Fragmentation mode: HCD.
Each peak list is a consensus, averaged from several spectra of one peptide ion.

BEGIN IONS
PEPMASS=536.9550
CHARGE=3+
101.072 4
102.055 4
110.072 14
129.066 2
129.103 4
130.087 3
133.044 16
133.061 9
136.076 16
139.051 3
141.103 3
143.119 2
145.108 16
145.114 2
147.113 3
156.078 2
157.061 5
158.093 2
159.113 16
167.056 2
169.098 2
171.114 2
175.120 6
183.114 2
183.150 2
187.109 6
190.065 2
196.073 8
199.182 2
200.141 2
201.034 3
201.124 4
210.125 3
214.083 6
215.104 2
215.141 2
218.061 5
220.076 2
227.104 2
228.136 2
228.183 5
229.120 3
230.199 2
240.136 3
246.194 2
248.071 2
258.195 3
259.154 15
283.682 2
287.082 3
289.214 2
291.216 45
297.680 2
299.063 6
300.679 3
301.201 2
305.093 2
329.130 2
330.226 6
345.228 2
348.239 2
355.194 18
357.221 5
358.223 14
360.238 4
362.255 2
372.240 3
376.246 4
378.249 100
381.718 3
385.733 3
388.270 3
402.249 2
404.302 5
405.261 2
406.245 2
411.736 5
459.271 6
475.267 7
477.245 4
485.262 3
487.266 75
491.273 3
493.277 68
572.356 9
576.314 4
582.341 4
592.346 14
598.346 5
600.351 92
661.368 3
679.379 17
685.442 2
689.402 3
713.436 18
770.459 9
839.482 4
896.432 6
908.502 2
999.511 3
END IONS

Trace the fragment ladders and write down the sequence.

The precursor ion (m/z 536.9550, charge 3+) has a neutral mass of 1607.843 Da.

y ladder, starting at 19.018 for water plus a proton, read from the C-terminus:
y1 291.216: +272.198 = K(+144.10)
y2 378.249: +87.033 = S
y3 493.277: +115.028 = D
y4 592.346: +99.069 = V
y5 679.379: +87.033 = S
y7 896.432: +217.053 = maybe C + N; order not shown
Last y -> MH+ (whole peptide): 712.42 = an unresolved gap

The b ladder begins at 1.007 (a proton) and is read from the N-terminus:
b1 259.154: +258.147 = N with the terminal +144.10
b2 358.223: +99.069 = V
b3 487.266: +129.043 = E
b4 600.351: +113.085 = L/I
b5 713.436: +113.085 = L/I
b6 770.459: +57.023 = G

The complement of y 679.379 lies 160.02 from b 770.459: maybe C + G; order not shown

Reading, N- to C-terminus: (+144.10)-NVELLG{160.02}SVDSK(+144.10) (unresolved stretches are given as masses). Mass does not tell L from I, so L stands for either.

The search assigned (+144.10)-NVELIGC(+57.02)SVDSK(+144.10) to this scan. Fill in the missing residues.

C(+57.02) weighs 160.031, for the gap of 160.02.
Total: 1607.843 Da calculated, 1607.843 Da from the precursor.

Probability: 99%
Identified fragments:
378.249,y(2)
600.351,b(4)
487.266,b(3)
493.277,y(3)
291.216,y(1)
713.436,b(5)
679.379,y(5)
133.044,imm C(cam)
159.113,internal SV-CO
145.108,intact tag
259.154,b(1)
358.223,b(2)
592.346,y(4)
770.459,b(6)
572.356,a(4)
475.267,y(3)-H2O
459.271,a(3)
896.432,y(7)
330.226,a(2)
187.109,internal SV
218.061,internal GC(+57.02)
201.124,internal VE-CO
102.055,imm E
582.341,b(4)-H2O
360.238,y(2)-H2O
287.082,internal GC(+57.02)S-H2O
229.120,internal VE
661.368,y(5)-H2O
999.511,b(8)-H2O
190.065,internal GC(+57.02)-CO
215.104,internal VD
171.114,internal IG
248.071,internal C(+57.02)S
220.076,internal C(+57.02)S-CO
143.119,internal IG-CO
305.093,internal GC(+57.02)S
685.442,a(5)
169.098,internal SV-H2O